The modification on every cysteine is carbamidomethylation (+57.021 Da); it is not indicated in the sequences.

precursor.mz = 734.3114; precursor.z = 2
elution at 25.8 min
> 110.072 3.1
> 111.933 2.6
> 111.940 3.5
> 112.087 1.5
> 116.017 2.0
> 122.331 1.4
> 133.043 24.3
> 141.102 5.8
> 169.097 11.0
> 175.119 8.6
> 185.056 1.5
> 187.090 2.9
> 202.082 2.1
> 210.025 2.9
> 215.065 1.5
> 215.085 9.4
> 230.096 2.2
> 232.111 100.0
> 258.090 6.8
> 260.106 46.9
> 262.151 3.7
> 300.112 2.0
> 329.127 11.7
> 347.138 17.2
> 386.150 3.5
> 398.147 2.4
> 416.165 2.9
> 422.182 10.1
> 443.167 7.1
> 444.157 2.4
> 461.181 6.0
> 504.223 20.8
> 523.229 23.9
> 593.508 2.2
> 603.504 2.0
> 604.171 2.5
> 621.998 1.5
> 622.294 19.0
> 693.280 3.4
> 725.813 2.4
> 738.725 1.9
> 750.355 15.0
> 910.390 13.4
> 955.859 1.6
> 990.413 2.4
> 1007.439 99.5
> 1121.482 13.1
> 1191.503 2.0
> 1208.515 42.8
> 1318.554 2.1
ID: CVSNPCQVTCSR (99%)
Modified residues: only the fixed ones | Elemental formula: C55H94N20O21S3 | Calculated monoisotopic mass: 1466.6065 Da | Precursor error: +1.2 ppm | Protein match: Keratin-associated protein 11-1 (KRTAP11-1, Q8IUC1) | Position in protein: 76-87 | Taxon: Homo sapiens | Neutral mass: 1466.608 Da | Specificity: one end was not made by the enzyme
Peak assignments: 175.119: y1+ +R; 262.151: y2+ +S; 422.182: y3+ +C; 523.229: y4+ +T; 622.294: y5+ +V; 750.355: y6+ +Q; 910.390: y7+ +C; 1007.439: y8+ +P; 504.223: y8++; 1121.482: y9+ +N; 1208.515: y10+ +S; 260.106: b2+ +CV; 347.138: b3+ +S; 461.181: b4+ +N; 990.413: y8-NH3+; 329.127: b3-H2O+; 443.167: b4-H2O+; 444.157: b4-NH3+; 133.043: a1+; 232.111: a2+; 202.082: int SN; 230.096: int PC-CO; 258.090: int PC; 386.150: int PCQ; 112.087: Imm-R-NH3

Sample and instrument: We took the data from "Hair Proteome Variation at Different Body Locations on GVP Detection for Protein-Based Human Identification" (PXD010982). The sample originates from Homo sapiens. The sample was digested using trypsin. Data were collected with HCD fragmentation on Q Exactive.